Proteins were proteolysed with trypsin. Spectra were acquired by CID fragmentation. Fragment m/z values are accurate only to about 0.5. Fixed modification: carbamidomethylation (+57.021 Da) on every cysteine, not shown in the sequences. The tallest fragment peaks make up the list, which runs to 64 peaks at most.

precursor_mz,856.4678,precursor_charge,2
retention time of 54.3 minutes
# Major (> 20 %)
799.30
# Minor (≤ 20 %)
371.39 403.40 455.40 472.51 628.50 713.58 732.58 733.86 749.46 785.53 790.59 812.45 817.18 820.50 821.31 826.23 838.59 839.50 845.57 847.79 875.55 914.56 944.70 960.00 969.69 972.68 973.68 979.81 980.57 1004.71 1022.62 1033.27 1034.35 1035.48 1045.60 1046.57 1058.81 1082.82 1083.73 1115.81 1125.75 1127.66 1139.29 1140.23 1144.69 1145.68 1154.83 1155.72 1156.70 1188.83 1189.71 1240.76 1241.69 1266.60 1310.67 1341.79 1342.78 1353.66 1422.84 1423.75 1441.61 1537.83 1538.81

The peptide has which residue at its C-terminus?
Arginine, symbol R.

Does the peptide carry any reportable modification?
Modifications to report: none.

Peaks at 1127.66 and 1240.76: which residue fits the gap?
The difference is 113.10, which corresponds to leucine or isoleucine (L/I), residue mass 113.08.

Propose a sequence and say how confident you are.
DVRWPNVIFLPAER
Estimated probability: 0.99

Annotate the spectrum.
mz,ion
732.58,y6
749.46,y12(2+)
799.30,y13(2+)
845.57,y7
1058.81,y9
1127.66,b9
1155.72,y10
1156.70,y10 13C
1240.76,b10
1241.69,b10 13C
1341.79,y11
1342.78,y11 13C
1537.83,b13
1538.81,b13 13C

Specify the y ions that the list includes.
y6, y7, y9, y10, y11, y12 and y13.